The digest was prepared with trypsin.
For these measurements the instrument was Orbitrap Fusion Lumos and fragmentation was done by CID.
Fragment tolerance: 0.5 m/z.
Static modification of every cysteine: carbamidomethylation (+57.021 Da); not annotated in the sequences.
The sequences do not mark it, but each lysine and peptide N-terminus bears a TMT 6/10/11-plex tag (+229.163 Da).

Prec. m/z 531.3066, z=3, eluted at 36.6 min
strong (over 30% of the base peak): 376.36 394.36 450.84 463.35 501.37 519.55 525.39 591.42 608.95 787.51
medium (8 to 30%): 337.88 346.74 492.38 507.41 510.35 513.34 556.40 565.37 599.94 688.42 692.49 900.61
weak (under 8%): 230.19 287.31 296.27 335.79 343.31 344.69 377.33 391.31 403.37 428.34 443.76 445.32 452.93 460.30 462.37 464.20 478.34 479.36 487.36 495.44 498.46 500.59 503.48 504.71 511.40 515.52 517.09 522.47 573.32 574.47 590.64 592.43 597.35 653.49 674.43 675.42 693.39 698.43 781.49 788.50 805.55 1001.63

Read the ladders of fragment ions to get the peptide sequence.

With m/z 531.3066 and charge 3+, the precursor has a neutral mass of 1590.898 Da.

Here is the y series, read from the C-terminus and starting from water plus a proton (19.018):
y1 376.36: +357.34 = K(+229.16)
y2 463.35: +86.99 = S
y3 591.42: +128.07 = Q
y4 692.49: +101.07 = T
y5 805.55: +113.06 = L/I
Spacing between the final y ion and MH+: 786.36 = a gap, not read here

b fragments, read from the N-terminus, starting with one proton (1.007):
b? 688.42: +687.41 = possibly K(+229.16) + T, after taking off the terminal +229.16 (order not shown)
b? 787.51: +99.09 = V
b? 900.61: +113.10 = L/I
b? 1001.63: +101.02 = T
Last b ion to whole peptide (MH+, less water): 572.26 = a gap, not read here

Partial sequence: [687.41]VLTQSK. L stands for leucine or isoleucine, which have the same mass.

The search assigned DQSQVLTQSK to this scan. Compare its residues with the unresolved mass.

- [+229.1629]-DQSQ: calculated 687.339, observed 687.41
The whole peptide comes to 1590.898 Da, against 1590.898 measured.

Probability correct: 0.99
Fragment annotation: 296.27 y3++; 346.74 y4++; 376.36 y1+; 377.33 y1+ M+1; 394.36 b5++; 403.37 y5++; 450.84 b6++; 452.93 y6++; 463.35 y2+; 464.20 y2+ M+1; 492.38 b7-H2O++; 501.37 b7++; 517.09 y7++; 525.39 precursor-H2O+++; 556.40 b8-H2O++; 565.37 b8++; 591.42 y3+; 592.43 y3+ M+1; 599.94 b9-H2O++; 608.95 b9++; 674.43 y4-H2O+; 688.42 b4+; 692.49 y4+; 693.39 y4+ M+1; 787.51 b5+; 805.55 y5+; 900.61 b6+; 1001.63 b7+